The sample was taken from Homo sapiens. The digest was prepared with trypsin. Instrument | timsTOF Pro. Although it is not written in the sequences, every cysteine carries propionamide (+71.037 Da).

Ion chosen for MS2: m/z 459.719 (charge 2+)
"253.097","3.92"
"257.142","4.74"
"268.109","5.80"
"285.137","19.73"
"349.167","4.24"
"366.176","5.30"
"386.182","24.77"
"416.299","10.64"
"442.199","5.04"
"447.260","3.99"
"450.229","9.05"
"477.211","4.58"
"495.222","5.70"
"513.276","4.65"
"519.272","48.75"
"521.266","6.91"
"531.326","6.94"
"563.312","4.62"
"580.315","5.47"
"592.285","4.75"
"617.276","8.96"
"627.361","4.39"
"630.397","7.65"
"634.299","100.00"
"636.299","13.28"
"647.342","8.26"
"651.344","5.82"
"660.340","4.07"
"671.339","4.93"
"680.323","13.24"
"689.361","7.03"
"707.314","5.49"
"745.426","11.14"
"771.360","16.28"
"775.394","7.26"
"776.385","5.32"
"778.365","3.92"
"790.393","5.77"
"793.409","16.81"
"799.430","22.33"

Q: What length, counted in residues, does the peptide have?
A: The peptide is 7 residues long.

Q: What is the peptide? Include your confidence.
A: FHDGCLR
P(correct): 90%

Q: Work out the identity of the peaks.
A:
257.142 a2
285.137 b2
386.182 y6++
519.272 y4
617.276 y5-NH3
634.299 y5
771.360 y6